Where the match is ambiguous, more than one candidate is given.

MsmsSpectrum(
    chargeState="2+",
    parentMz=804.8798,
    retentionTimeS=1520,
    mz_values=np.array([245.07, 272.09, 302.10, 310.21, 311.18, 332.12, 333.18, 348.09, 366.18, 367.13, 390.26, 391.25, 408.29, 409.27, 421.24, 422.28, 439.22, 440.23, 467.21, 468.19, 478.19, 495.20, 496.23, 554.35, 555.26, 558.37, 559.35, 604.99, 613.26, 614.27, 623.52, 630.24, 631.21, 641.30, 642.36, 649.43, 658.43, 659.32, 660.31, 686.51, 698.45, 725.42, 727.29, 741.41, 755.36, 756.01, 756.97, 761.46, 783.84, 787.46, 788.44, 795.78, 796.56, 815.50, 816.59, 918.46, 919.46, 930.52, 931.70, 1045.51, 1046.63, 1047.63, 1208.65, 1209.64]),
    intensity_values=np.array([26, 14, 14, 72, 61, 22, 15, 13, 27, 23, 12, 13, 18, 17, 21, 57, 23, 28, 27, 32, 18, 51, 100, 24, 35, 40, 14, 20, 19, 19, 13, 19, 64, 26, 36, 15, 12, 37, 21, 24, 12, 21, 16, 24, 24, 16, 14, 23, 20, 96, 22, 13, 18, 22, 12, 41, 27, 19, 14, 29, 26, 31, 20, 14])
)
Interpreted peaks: 558.37 y(6), 686.51 y(7), 815.50 y(8), 408.29 y(8)^2, 930.52 y(9), 1045.51 y(10), 1208.65 y(11), 604.99 y(11)^2, 755.36 y(14)^2, 272.09 b(3), 795.78 precursor-18^2, 559.35 y(6) iso1, 816.59 y(8) iso1, 931.70 y(9) iso1, 1209.64 y(11) iso1
Interpretation: VGDEYDDEKGAAAIR (prob. 0.90)
Elemental formula: C67H105N19O27
Share of listed intensity explained: 17%
Bond coverage: 8 of 14
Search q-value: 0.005
Precursor neutral mass: 1607.745 Da

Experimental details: Conditions of this sample: organism: enrichment culture (Acetobacterium wieringae and Comamonas sp.); material: cells; medium: H2/bicarbonate minimal medium; treatment: no isoprene; time: 10 days. Digestion of the proteins employed trypsin. Data were collected with HCD fragmentation on Orbitrap Fusion Lumos. Fragment masses are of low resolution, good to about 0.5 m/z.